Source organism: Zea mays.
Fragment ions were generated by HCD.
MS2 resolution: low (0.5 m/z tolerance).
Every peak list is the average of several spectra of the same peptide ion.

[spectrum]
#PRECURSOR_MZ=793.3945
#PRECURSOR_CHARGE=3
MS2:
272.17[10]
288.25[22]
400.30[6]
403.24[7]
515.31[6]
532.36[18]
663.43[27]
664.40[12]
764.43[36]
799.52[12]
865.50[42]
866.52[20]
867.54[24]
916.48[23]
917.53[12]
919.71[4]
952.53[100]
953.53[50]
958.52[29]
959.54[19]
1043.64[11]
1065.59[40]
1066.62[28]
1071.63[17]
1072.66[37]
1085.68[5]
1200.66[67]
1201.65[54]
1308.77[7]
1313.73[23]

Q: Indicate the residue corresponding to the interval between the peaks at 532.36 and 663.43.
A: Subtraction gives 131.07, which matches the residue mass of methionine (M) (131.04).

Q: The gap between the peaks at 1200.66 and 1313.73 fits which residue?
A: The peaks are 113.07 apart, matching leucine or isoleucine (L/I) with residue mass 113.08.

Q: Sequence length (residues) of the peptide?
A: Peptide length = 20 residues.

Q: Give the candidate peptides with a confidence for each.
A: {"DRLAINDC(+57.02)LELLSTTMDELR": "99%"}

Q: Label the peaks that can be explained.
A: 288.25: y2 +LR | 532.36: y4 +DE | 663.43: y5 +M | 764.43: y6 +T | 865.50: y7 +T | 952.53: y8 +S | 1065.59: y9 +L | 272.17: b2 +DR | 958.52: b8 | 1071.63: b9 +L | 1200.66: b10 +E | 1313.73: b11 +L | 515.31: y4-NH3 | 1043.64: a9 | 664.40: y5 M+1 | 866.52: y7 M+1 | 953.53: y8 M+1 | 959.54: b8 M+1 | 1066.62: y9 M+1 | 1201.65: b10 M+1

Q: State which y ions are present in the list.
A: y2, y4, y5, y6, y7, y8 and y9.

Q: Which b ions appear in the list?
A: b2, b8, b9, b10 and b11.

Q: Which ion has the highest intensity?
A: The peak at m/z 952.53 comes from y8, that is, the last 8 residues (STTMDELR), charge 1+.